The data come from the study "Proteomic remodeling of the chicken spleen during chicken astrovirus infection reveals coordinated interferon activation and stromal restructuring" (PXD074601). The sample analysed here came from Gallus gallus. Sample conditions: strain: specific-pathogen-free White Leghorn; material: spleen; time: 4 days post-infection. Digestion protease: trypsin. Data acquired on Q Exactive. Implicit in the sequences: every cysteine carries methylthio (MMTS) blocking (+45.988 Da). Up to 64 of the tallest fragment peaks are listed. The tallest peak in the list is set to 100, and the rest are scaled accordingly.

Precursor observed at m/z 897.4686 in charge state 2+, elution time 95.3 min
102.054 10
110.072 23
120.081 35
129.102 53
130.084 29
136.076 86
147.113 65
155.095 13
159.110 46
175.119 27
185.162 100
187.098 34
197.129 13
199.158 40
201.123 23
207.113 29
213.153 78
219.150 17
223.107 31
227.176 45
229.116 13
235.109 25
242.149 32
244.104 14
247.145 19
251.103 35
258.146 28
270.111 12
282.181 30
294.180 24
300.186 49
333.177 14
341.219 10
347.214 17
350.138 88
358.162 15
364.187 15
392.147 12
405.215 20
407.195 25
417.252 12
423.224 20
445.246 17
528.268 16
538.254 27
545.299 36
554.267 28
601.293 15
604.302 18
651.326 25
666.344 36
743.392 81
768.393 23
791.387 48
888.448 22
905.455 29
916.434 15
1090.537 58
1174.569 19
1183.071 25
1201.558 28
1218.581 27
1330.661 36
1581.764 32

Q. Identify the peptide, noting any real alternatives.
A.
- IVSYLQGQHTLFMEK [99%]

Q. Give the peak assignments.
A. 147.113 -> y1, 407.195 -> y3, 554.267 -> y4, 768.393 -> y6, 905.455 -> y7, 1090.537 -> y9, 1218.581 -> y10, 666.344 -> y11++, 1581.764 -> y13, 791.387 -> y13++, 300.186 -> b3, 129.102 -> y1-H2O, 130.084 -> y1-NH3, 258.146 -> y2-H2O, 1201.558 -> y10-NH3, 601.293 -> y10-NH3++, 282.181 -> b3-H2O, 445.246 -> b4-H2O, 185.162 -> a2, 888.448 -> p-H2O++, 223.107 -> internal SY-CO, 242.149 -> internal LQ, 251.103 -> internal SY, 364.187 -> internal SYL, 405.215 -> internal YLQ, 102.054 -> imm(E), 110.072 -> imm(H), 120.081 -> imm(F), 136.076 -> imm(Y)

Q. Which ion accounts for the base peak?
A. m/z 185.162 = a2; the first 2 residues (IV), charge 1+, minus CO.